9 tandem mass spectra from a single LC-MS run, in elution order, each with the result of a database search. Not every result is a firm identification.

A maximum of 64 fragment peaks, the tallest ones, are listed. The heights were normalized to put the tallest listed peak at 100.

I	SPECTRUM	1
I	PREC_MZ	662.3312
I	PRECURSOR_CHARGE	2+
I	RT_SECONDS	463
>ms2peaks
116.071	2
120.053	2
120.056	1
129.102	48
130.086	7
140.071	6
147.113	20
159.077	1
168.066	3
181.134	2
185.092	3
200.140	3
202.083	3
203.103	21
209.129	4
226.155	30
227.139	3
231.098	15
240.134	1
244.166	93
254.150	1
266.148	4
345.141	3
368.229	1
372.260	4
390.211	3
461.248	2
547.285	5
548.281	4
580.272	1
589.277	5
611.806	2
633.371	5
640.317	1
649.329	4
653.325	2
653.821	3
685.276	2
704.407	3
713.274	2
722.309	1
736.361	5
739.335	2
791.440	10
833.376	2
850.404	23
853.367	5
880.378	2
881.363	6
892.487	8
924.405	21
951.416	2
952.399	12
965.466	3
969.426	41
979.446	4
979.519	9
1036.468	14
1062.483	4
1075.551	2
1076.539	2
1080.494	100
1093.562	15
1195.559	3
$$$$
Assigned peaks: none
Call: not identified

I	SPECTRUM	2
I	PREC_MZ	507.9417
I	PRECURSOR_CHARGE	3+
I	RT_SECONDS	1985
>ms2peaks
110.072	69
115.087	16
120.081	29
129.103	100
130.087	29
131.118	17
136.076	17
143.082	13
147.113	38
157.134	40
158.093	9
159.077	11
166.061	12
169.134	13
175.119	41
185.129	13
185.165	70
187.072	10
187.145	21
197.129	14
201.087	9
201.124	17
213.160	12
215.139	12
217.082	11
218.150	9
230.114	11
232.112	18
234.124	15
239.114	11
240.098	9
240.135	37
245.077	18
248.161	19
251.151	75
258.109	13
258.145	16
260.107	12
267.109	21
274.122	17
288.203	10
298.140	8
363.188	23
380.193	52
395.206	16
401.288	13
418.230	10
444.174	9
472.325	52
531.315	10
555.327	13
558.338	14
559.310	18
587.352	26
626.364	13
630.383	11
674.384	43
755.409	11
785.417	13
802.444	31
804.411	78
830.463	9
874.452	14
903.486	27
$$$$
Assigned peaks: none
Call: not identified

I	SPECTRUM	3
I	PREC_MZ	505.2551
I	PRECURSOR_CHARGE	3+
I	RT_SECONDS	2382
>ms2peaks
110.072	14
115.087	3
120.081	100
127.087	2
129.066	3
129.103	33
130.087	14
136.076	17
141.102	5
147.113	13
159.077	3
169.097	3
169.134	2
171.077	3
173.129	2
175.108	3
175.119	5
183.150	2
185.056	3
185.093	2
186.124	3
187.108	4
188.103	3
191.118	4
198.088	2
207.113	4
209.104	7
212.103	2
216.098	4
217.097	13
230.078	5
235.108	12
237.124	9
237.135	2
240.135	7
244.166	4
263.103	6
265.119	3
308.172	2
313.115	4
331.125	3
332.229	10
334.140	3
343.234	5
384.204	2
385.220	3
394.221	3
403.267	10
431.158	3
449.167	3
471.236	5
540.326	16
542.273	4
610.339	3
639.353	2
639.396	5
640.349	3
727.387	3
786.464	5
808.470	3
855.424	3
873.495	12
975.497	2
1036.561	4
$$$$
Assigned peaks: y1 +K 147.11, y2 +K[Carbamidomethyl] 332.23, y3 +A 403.27, y4 +H 540.33, y5 +V 639.40, y6 +F 786.46, y7 +S 873.50, y8 +Y 1036.56, b2 +FD 263.10, y1-H2O 129.10, y1-NH3 130.09, y6-NH3++ 385.22, a2 235.11, NT-CO internal 188.10, NT-H2O internal 198.09, HA internal 209.10, NT internal 216.10, DN internal 230.08, TY-CO internal 237.12, VH internal 237.14, TY internal 265.12, VHA internal 308.17, DNT-H2O internal 313.12, DNT internal 331.13, FVH internal 384.20, HAK[Carbamidomethyl] internal 394.22, SFVH internal 471.24, H immonium 110.07, F immonium 120.08, Y immonium 136.08
Call: FDNTYSFVHAK[Carbamidomethyl]K (0.90)

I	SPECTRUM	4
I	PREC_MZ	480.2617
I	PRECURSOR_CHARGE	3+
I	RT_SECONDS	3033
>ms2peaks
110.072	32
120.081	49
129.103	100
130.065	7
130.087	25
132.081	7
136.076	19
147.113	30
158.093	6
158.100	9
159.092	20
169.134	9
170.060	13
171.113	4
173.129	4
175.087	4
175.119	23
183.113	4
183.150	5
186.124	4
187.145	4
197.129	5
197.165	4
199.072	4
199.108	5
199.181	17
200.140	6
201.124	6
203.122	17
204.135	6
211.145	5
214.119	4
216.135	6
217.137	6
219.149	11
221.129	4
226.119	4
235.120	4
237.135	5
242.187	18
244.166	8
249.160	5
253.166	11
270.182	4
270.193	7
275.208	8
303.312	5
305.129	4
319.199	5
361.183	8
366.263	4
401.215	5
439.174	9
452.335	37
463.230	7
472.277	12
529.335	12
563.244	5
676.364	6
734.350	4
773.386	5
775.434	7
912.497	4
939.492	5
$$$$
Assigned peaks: y1 +K 147.11, y3 +TA 319.20, y5 +PI 529.34, y9 939.49, b2 +[Carbamidomethyl]-VI 270.18, b7 773.39, y1-NH3 130.09, y2-H2O 200.14, y2-NH3 201.12, a1 129.10, a2 242.19, DHPI internal 463.23, H immonium 110.07
Call: [Carbamidomethyl]-VIMVTGDHPITAK (0.75) / none of these (0.25)

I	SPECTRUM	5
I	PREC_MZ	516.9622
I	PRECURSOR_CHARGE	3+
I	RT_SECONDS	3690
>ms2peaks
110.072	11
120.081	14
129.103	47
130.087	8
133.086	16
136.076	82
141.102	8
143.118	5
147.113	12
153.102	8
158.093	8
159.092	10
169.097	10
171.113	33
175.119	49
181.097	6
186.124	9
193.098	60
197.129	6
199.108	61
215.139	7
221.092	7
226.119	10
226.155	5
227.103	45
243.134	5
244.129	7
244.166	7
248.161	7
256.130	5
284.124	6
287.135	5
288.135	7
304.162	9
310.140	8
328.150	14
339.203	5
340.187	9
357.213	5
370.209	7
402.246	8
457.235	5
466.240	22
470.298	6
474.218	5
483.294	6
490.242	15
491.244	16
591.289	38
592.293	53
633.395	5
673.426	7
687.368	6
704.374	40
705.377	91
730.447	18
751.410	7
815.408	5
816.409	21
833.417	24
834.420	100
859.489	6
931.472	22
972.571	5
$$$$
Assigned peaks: y1 +K 147.11, y2 +T 248.16, y5 +SK[Carbamidomethyl]I 633.40, y6 +P 730.45, y7 +E 859.49, y8 +L 972.57, b2 +GY 221.09, y1-H2O 129.10, y1-NH3 130.09, y6-NH3++ 357.21, a2 193.10, Y immonium 136.08
Call: GYLDKLEPSK[Carbamidomethyl]ITK (0.70) / none of these (0.30)

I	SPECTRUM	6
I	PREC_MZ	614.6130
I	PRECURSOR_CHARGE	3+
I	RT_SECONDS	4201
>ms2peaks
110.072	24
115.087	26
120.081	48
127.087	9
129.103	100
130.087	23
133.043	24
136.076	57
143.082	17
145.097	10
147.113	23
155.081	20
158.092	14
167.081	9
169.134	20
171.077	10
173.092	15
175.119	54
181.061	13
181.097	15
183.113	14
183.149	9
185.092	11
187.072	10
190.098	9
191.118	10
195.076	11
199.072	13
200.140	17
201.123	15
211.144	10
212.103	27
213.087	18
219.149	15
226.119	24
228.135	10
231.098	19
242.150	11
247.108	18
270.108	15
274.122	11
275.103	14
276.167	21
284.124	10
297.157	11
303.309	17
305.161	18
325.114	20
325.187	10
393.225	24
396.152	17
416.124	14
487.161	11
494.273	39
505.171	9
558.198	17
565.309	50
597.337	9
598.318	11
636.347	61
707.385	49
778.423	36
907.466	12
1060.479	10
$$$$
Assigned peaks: y1 +R 175.12, y3 +AF 393.23, y4 +T 494.27, y5 +A 565.31, y6 +A 636.35, y7 +A 707.39, y8 +A 778.42, y9 +E 907.47, b5 505.17, y1-NH3 158.09, y2-NH3 305.16, b2-H2O 199.07, b4-H2O 416.12, b5-H2O 487.16, b6-H2O 558.20, F immonium 120.08, C(cam) immonium 133.04
Call: ESGC[Carbamidomethyl]AAAGETEAAAATAFR selected as M+1 (0.99)

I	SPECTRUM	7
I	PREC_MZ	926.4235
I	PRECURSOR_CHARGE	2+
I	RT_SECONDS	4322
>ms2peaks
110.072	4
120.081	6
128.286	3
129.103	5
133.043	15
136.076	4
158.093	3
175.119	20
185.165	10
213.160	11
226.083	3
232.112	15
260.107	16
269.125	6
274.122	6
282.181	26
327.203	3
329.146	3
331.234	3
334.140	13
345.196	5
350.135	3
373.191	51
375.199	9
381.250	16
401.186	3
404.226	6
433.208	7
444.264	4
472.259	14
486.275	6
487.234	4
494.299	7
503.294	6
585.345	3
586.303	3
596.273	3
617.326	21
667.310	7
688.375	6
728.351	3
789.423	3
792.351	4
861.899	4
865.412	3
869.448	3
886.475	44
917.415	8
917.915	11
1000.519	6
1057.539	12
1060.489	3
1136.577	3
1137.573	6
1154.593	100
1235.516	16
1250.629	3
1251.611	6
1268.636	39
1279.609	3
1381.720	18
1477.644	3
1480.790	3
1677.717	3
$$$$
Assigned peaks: none
Call: not identified

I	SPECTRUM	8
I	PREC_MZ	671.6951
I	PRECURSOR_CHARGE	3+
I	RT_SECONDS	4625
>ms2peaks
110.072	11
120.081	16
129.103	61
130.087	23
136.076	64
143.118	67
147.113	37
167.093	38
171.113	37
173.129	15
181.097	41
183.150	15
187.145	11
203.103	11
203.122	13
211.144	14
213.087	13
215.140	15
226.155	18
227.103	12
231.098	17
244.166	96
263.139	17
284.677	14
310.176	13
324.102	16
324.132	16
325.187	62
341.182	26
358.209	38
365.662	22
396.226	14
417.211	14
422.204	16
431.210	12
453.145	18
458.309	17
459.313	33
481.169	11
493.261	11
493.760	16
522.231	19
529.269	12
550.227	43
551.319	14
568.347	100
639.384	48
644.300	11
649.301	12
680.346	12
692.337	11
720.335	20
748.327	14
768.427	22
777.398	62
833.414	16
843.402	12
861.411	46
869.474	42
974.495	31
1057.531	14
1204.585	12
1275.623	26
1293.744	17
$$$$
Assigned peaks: y1 +K 147.11, y2 +P 244.17, y3 +N 358.21, y5 +PL 568.35, y5++ 284.68, y6 +A 639.38, y7 +E 768.43, y8 +T 869.47, y12 1293.74, b2 +VA 171.11, b6 720.34, y1-H2O 129.10, y1-NH3 130.09, y2-H2O 226.16, y3-NH3 341.18, y5-NH3 551.32, a2 143.12, a6 692.34, PLN internal 325.19, APLN internal 396.23, EH[Carbamidomethyl]PT internal 522.23, PEEH[Carbamidomethyl] internal 550.23, PEEH[Carbamidomethyl]PT internal 748.33, H immonium 110.07
Call: VAPEEH[Carbamidomethyl]PTLLTEAPLNPK (0.20) / [Carbamidomethyl]-VAPEEHPTLLTEAPLNPK (0.15) / VAPE[Carbamidomethyl]EHPTLLTEAPLNPK (0.05) / none of these (0.60)

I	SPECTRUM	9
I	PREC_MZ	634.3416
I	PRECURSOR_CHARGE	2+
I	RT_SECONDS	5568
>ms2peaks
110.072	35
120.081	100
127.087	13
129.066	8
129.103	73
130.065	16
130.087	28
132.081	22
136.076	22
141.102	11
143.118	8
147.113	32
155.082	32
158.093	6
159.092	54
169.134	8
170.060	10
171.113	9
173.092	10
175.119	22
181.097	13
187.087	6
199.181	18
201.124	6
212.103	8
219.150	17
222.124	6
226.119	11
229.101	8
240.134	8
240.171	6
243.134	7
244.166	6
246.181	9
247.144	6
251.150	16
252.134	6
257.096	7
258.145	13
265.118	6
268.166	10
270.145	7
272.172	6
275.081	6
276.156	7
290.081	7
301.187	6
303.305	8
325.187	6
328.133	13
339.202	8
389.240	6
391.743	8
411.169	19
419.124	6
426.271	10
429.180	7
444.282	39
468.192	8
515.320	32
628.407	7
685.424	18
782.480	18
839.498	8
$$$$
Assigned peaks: y1 +K 147.11, y2 +V 246.18, y4 +PT 444.28, y5 +A 515.32, y6 +I 628.41, y7 +G 685.42, y8 +P 782.48, y8++ 391.74, y9 +G 839.50, b2 +C[Pyro-carbamidomethyl]L 257.10, b3 +A 328.13, b4 +T 429.18, y1-H2O 129.10, y1-NH3 130.09, y4-H2O 426.27, b4-H2O 411.17, b5-H2O 468.19, a2 229.10, GPG internal 212.10, APT-H2O internal 252.13, PGI internal 268.17, APT internal 270.15, GPGI internal 325.19, PGIA internal 339.20
Call: C[Pyro-carbamidomethyl]LATGPGIAPTVK (0.75) / none of these (0.25)

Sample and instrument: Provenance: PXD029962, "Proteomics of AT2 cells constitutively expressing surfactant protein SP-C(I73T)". Derived from Mus musculus. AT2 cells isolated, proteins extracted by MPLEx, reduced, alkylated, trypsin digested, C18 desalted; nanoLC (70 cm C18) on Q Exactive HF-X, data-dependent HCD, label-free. The proteins had been digested by trypsin. Fragmentation = HCD.